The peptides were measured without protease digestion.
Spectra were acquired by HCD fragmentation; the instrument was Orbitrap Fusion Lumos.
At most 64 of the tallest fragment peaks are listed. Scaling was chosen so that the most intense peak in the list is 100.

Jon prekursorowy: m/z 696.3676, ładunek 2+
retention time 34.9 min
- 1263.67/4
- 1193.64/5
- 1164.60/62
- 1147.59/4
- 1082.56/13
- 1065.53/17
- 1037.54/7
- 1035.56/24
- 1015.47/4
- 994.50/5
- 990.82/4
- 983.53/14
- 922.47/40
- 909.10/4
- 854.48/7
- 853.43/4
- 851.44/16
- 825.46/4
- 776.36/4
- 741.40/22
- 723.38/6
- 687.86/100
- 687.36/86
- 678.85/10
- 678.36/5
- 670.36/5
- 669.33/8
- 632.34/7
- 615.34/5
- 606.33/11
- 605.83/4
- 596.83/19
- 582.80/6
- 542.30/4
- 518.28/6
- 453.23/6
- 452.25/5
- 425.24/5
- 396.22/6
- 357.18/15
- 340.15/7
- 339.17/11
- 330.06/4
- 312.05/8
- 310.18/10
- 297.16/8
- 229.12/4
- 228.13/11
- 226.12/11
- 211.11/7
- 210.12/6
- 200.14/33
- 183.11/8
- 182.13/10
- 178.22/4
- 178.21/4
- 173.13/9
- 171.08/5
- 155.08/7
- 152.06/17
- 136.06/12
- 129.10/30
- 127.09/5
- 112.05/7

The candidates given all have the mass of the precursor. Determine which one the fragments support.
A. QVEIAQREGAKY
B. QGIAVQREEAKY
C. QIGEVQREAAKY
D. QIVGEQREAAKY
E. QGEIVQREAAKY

A = QVEIAQREGAKY. Match counts for b and y ions: 15 for A, 5 for B, 6 for C, 7 for D and 6 for E.

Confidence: 99%
Fragment assignments: [(200.14, "a2"), (210.12, "b2-H2O"), (211.11, "b2-NH3"), (228.13, "b2"), (229.12, "internal VE"), (310.18, "y2"), (339.17, "b3-H2O"), (340.15, "b3-NH3"), (357.18, "b3"), (452.25, "b4-H2O"), (453.23, "b4-NH3"), (518.28, "y9^2+"), (582.80, "y10^2+"), (596.83, "b11-H2O^2+"), (605.83, "b11^2+"), (632.34, "y11^2+"), (687.36, "precursor-H2O^2+"), (687.86, "precursor-NH3^2+"), (723.38, "y6"), (825.46, "b7"), (851.44, "y7"), (922.47, "y8"), (994.50, "b9-NH3"), (1035.56, "y9"), (1065.53, "b10-NH3"), (1082.56, "b10"), (1164.60, "y10"), (1263.67, "y11")]